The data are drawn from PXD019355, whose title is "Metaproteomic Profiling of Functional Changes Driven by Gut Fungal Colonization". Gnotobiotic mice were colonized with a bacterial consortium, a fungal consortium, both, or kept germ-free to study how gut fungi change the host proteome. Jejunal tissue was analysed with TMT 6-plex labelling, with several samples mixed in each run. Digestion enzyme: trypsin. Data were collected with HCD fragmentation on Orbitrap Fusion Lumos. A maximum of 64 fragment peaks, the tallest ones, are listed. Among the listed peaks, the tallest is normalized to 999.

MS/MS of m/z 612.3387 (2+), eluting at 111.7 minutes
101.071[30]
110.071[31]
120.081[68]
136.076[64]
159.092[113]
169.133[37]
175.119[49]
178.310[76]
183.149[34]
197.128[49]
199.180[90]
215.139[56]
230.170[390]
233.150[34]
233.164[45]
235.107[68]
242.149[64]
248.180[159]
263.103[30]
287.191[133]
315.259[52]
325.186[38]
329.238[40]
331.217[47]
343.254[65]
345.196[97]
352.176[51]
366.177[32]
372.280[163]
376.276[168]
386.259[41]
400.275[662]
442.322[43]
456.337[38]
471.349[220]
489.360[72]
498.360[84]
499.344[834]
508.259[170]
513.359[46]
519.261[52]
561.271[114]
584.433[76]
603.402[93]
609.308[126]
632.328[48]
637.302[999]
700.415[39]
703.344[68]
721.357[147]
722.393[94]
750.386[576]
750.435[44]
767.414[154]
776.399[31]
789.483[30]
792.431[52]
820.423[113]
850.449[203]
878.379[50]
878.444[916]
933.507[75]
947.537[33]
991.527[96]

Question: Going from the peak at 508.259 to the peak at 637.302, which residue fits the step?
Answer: Observed difference: 129.043. Matching residue: glutamate (E). Residue mass: 129.043.

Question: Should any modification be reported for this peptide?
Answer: Yes. On the peptide: a TMT 6/10/11-plex tag on the N-terminus.

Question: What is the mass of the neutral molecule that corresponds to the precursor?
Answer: 1222.663 Da, where the mass equals 2 times (m/z − 1.00728).

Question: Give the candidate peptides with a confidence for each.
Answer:
- [+229.1629]-DYELQLIT, 0.95

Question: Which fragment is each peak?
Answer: 637.302: b(3) | 878.444: b(5) | 750.386: b(4) | 230.170: cleaved tag | 850.449: a(5) | 508.259: b(2) | 609.308: a(3) | 345.196: b(1) | 991.527: b(6) | 722.393: a(4) | 136.076: imm Y | 215.139: y(2)-H2O | 233.150: y(2) | 101.071: imm Q

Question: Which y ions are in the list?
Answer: y2.

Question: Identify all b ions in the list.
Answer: b1, b2, b3, b4, b5 and b6.

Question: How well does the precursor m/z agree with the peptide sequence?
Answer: The calculated m/z comes out at 612.3397, for an error of -1.6 ppm.